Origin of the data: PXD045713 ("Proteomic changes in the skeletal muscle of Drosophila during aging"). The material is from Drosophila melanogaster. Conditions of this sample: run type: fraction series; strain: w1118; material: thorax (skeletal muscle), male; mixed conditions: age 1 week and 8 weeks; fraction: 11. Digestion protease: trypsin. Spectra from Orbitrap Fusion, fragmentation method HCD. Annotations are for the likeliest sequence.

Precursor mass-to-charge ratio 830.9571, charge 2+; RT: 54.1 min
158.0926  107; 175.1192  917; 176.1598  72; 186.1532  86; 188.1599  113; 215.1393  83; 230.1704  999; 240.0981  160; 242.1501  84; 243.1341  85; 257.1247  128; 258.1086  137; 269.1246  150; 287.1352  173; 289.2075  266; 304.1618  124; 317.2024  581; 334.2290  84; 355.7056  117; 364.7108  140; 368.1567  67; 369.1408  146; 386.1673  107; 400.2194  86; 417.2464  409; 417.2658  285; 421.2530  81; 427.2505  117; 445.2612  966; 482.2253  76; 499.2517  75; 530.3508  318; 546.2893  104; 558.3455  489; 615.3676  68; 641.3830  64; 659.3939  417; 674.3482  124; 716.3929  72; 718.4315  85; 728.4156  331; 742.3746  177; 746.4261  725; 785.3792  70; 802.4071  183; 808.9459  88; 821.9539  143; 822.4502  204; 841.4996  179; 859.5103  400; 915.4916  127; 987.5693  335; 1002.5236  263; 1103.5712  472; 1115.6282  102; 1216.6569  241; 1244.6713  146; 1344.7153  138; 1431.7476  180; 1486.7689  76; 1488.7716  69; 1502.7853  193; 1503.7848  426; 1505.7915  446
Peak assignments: 158.09 y1-NH3, 175.12 y1, 215.14 internal-IT, 230.17 whole tag, 240.10 internal-QE-H2O, 242.15 internal-QI, 243.13 internal-EI, 257.12 internal-QQ, 258.11 internal-QE, 287.14 y2-NH3, 289.21 a1, 304.16 y2, 317.20 b1, 368.16 internal-QQE-H2O, 386.17 internal-QQE, 400.22 y3-NH3, 417.25 y3, 417.27 a2, 427.25 b2-H2O, 445.26 b2, 499.25 internal-IQQE, 530.35 a3, 546.29 y4, 558.35 b3, 641.38 b4-H2O, 659.39 b4, 674.35 y5, 718.43 a5, 728.42 b5-H2O, 746.43 b5, 785.38 y6-NH3, 802.41 y6, 821.95 precursor-H2O^2, 822.45 precursor-NH3^2, 841.50 b6-H2O, 859.51 b6, 915.49 y7, 987.57 b7, 1002.52 y8, 1103.57 y9, 1115.63 b8, 1216.66 y10, 1244.67 b9, 1344.72 y11
Candidate: [TMT6plex]-SQITSIQQEIER
Chance of being right: 0.99
Next best: -
Modified residues: a TMT 6/10/11-plex tag on the N-terminus | Molecular formula: C67[13C]4H122N19[15N]O25 | Precursor error: +0.1 ppm | Matched intensity: 80% | Bond coverage: 11 of 11 | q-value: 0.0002 | Protein: NHP2-like protein 1 homolog (hoip, Q9U3Z7) | Location: 113-124 | Species: Drosophila melanogaster | Observed mass: 1659.900 Da | Order not fixed by the main ion series: none